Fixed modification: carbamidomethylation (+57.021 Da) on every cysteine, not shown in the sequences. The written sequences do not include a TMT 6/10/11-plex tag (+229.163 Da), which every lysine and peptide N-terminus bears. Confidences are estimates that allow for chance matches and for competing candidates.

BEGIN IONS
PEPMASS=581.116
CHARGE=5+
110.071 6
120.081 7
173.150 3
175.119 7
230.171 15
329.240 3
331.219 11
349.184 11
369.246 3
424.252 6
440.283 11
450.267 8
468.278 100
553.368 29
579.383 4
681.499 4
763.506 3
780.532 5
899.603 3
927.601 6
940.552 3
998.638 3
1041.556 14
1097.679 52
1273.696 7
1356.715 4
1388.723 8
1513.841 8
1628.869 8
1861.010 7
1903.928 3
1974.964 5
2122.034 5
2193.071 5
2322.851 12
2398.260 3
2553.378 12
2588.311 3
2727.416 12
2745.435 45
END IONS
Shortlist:
  RPLLAFACDDKDGKYDSSR [99%]
PTMs: only the fixed ones | Molecular formula: C118[13C]12H208N31[15N]3O38S | Explained intensity: 32% | From protein: THO complex subunit 3 (THOC3, Q96J01) | Residues: 319-337 | Stretches of unproven order: R1-L4, C8-D9, K11-D12, G13-D16
Assigned peaks: 120.081: F immonium, 175.119: y1, 230.171: tag ion, 349.184: y3, 579.383: b3-NH3, 763.506: b5-NH3, 780.532: b5, 899.603: a6, 927.601: b6, 998.638: b7, 1041.556: y7, 1273.696: b9, 1388.723: b10, 1513.841: y9, 1628.869: y10, 1861.010: b12, 1903.928: y12, 1974.964: y13, 2122.034: y14, 2193.071: y15, 2553.378: b16

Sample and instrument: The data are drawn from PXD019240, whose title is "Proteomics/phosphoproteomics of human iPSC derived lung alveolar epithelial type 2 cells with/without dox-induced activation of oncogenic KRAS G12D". The sample was sourced from Homo sapiens. Sample conditions: strain: iPSC line with NKX2-1 GFP and SFTPC tdTomato reporters; material: iPSC-derived alveolar epithelial type 2 cells; genotype: doxycycline-inducible KRAS G12D in AAVS1; extract: whole proteome; tmt mix: doxycycline vs vehicle. Digested with trypsin. The measurements were made on Q Exactive HF-X. Fragment peaks have been charge-reduced to 1+ wherever their charge could be determined.